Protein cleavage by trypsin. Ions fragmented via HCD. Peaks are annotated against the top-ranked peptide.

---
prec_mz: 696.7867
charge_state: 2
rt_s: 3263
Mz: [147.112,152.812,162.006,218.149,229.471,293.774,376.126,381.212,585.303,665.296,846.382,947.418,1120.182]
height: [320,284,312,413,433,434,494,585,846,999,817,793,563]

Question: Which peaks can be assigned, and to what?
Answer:
mz,ion
147.112,y1 +K
218.149,y2 +A
381.212,y3 +Y
585.303,y5 +GF
846.382,y7 +TC(cam)
947.418,y8 +T
376.126,internal-NC(cam)T

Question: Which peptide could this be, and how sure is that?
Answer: GNNC(cam)TTC(cam)GFYAK (firm, 99%)

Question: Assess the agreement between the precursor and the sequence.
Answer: By calculation the m/z is 696.7872, which means an error of -0.7 ppm.